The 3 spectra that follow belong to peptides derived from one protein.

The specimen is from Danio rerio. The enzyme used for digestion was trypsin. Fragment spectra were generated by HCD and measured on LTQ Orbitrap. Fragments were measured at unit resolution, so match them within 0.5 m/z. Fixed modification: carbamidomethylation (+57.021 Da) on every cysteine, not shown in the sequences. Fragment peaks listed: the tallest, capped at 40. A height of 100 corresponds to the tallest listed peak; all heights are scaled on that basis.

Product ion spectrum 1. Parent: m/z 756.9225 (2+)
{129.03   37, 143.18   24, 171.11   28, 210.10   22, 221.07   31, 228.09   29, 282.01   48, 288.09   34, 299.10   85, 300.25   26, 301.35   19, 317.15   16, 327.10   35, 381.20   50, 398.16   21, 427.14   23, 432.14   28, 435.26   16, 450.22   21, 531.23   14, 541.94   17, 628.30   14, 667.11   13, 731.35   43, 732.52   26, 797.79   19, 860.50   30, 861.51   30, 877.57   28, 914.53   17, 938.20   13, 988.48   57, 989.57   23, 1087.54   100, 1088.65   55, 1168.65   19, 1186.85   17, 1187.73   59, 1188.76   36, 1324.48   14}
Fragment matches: {"y2": 288.09, "y4": 531.23, "y6": 731.35, "y7": 860.50, "y8": 988.48, "y9": 1087.54, "b2": 171.11, "b3": 228.09, "b4": 327.10, "y10-H2O": 1168.65, "b3-H2O": 210.10, "b9-H2O": 877.57, "a2": 143.18, "a4": 299.10, "a5": 398.16, "y6 13C": 732.52, "y8 13C": 989.57, "y9 13C": 1088.65}
Candidates:
1. GLGVVVQELSNELR | 0.99

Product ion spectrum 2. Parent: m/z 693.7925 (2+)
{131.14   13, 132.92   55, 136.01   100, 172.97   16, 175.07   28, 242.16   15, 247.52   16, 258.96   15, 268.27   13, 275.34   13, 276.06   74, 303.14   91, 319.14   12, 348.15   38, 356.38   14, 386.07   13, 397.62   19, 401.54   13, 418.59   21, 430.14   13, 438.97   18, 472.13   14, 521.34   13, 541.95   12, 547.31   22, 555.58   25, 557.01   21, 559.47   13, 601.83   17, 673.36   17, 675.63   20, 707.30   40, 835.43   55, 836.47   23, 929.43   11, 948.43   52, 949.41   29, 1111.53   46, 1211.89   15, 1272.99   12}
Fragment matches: {"y1": 175.07, "y2": 303.14, "y5": 707.30, "y6": 835.43, "y7": 948.43, "y8": 1111.53, "b2": 276.06, "b3": 438.97, "y8-H2O^2": 547.31, "immonium Y": 136.01, "y6 13C": 836.47, "y7 13C": 949.41}
Candidates:
1. DCYLQECDKR | 0.99

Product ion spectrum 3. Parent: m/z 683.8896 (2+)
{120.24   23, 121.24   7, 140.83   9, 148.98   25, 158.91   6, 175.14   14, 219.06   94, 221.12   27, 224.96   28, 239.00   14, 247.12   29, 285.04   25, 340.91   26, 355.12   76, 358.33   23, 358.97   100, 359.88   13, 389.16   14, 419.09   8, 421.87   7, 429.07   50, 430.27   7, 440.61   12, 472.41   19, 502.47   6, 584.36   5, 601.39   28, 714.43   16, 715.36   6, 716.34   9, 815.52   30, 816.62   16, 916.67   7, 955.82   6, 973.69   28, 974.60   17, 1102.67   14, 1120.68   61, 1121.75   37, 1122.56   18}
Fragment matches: {"y1": 175.14, "y4": 472.41, "y5": 601.39, "y6": 714.43, "y7": 815.52, "y8": 916.67, "y9": 973.69, "y10": 1120.68, "b2": 247.12, "y5-NH3": 584.36, "y10-H2O": 1102.67, "a2": 219.06, "y6 13C": 715.36, "y7 13C": 816.62, "y9 13C": 974.60, "y10 13C": 1121.75}
Candidates:
1. FVFGTTLEAILR | 0.99

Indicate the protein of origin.
Thrombospondin-1 (thbs1b, F1QL35).

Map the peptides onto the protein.
FVFGTTLEAILR (216-227), GLGVVVQELSNELR (285-298), DCYLQECDKR (423-432).

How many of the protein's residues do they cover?
The sequence coverage is 36 of 1171 residues, equal to 3%.